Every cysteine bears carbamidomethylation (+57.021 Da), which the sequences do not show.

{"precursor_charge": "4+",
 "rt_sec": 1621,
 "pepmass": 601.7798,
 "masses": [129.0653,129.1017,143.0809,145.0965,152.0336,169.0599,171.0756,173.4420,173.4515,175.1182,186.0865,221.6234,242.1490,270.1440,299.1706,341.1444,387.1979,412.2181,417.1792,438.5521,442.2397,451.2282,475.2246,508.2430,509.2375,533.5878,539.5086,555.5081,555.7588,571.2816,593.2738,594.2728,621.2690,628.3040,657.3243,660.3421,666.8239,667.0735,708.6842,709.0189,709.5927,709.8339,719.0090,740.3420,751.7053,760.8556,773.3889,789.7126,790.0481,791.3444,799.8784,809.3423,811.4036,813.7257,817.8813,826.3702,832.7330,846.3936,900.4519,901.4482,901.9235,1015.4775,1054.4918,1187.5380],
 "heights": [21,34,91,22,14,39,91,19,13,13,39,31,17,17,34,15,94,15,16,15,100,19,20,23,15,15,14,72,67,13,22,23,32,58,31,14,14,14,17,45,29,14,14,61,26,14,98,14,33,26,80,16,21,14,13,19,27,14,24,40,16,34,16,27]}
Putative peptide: GQP[+15.9949]GVM[+15.9949]GFP[+15.9949]GP[+15.9949]KGNDGAP[+15.9949]GKNGER
Confidence in the match: low
Measured neutral mass: 2403.090 Da
Peak annotations: [(169.0599, "b2-17"), (175.1182, "y1"), (186.0865, "b2"), (270.1440, "P[+15.9949]GV internal"), (299.1706, "GP[+15.9949]K internal"), (387.1979, "y7^2"), (412.2181, "P[+15.9949]GP[+15.9949]K internal"), (417.1792, "P[+15.9949]GVM[+15.9949] internal"), (451.2282, "y9^2"), (475.2246, "y4"), (533.5878, "y16^3"), (555.5081, "y22^4"), (555.7588, "y22^4 iso1"), (594.2728, "y12^2"), (621.2690, "P[+15.9949]GVM[+15.9949]GF internal"), (660.3421, "y6"), (740.3420, "y22^3"), (773.3889, "y7"), (799.8784, "y16^2"), (901.4482, "y9"), (901.9235, "y18^2"), (1187.5380, "y12")]

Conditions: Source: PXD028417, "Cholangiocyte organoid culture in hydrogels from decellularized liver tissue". The biological material was derived from Homo sapiens. Sample details: run type: medium control; material: liver extracellular matrix hydrogel without cells; medium: human liver extracellular matrix hydrogel. Protein digestion was performed with trypsin. Acquisition: HCD on Orbitrap Fusion.